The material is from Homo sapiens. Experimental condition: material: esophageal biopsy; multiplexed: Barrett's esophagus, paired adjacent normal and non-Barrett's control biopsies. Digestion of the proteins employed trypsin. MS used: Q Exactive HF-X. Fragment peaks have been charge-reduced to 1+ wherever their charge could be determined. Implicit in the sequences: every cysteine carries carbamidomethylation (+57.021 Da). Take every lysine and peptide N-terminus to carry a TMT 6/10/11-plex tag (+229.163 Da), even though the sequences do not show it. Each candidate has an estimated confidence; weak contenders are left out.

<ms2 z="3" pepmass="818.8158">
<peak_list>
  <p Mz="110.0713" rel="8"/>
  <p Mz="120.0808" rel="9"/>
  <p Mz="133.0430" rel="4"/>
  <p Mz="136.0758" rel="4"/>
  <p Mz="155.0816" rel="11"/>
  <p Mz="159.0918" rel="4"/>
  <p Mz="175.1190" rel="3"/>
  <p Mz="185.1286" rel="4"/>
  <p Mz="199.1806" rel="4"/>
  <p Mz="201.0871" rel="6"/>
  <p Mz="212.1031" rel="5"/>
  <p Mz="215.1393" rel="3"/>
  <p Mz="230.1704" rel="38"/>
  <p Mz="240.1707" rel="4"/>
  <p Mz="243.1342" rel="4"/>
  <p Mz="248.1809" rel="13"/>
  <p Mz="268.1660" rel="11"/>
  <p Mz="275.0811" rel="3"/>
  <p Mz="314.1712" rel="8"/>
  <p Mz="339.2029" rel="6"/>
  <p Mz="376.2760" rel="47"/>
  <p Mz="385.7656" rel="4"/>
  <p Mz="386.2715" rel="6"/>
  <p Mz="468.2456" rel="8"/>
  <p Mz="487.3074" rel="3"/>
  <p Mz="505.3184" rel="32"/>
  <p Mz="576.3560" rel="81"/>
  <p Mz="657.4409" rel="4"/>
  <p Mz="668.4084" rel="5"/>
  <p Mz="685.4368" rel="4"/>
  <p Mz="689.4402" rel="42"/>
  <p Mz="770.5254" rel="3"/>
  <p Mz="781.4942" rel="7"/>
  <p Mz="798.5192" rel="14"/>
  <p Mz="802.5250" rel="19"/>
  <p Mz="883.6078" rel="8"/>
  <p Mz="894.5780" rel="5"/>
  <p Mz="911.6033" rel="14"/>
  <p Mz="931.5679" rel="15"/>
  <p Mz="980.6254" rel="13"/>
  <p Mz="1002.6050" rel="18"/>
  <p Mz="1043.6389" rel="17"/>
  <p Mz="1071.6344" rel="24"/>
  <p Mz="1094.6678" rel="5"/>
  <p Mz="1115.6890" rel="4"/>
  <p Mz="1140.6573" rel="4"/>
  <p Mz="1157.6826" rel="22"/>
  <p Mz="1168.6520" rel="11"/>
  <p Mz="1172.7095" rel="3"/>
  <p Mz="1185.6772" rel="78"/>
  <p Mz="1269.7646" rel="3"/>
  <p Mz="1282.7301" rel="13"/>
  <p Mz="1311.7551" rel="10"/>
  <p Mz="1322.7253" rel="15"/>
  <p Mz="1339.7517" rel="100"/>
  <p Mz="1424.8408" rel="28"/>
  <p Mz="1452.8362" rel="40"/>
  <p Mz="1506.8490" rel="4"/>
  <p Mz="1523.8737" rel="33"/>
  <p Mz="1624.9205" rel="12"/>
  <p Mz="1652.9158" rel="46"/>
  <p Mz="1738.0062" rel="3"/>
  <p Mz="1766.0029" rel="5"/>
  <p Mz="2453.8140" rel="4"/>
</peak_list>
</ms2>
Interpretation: RWLLLCNPGLAELIAEK
Match probability: 99%
Formula: C107[13C]8H190N26[15N]2O28S
Mass error: +0.9 ppm
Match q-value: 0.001
Residues whose order the peaks leave open: W2-L3
Marked peaks: y1 376.28; y2 505.32; y3 576.36; y4 689.44; y5 802.53; y6 931.57; y7 1002.61; y8 1115.69; y9 1172.71; y10 1269.76; b1 386.27; b3 685.44; b4 798.52; b5 911.60; b6 1071.63; b7 1185.68; b8 1282.73; b9 1339.75; b10 1452.84; b11 1523.87; b12 1652.92; b13 1766.00; y2-H2O 487.31; b3-NH3 668.41; b4-NH3 781.49; b5-NH3 894.58; b7-NH3 1168.65; b9-NH3 1322.73; b11-NH3 1506.85; a3 657.44; a4 770.53; a5 883.61; a6 1043.64; a7 1157.68; a9 1311.76; a10 1424.84; a12 1624.92; a13 1738.01; internal PG 155.08; internal LA 185.13; internal AE 201.09; internal NP 212.10; internal EL-CO 215.14; internal EL 243.13; internal PGL 268.17; internal CN 275.08; internal LAE 314.17; internal PGLA 339.20; internal PGLAE 468.25; imm(C(cam)) 133.04; imm(W) 159.09; cleaved tag 230.17